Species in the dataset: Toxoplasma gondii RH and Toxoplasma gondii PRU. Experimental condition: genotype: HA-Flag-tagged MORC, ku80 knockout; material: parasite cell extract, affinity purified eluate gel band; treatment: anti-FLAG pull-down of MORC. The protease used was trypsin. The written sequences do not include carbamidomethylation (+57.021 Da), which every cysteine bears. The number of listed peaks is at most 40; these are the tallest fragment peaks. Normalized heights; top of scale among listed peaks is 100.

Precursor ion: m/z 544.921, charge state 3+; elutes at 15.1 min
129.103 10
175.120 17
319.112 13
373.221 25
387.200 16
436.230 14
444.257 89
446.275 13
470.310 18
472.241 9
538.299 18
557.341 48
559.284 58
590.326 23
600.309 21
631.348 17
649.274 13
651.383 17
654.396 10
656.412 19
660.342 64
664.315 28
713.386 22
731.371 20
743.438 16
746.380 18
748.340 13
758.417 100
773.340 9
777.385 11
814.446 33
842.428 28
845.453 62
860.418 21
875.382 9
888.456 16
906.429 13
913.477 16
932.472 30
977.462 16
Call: DKEVWDEATDAPTR
Chance of being right: 99%
Elemental formula: C69H105N19O27
Calculated monoisotopic mass: 1631.7427 Da
Intensity explained: 31%
Backbone bonds with an ion: 8 of 13
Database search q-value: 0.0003
Fragment annotation: y1 at 175.120, y3 at 373.221, y4 at 444.257, b4 at 472.241, y5 at 559.284, y6 at 660.342, y7 at 731.371, b6 at 773.340, y8 at 860.418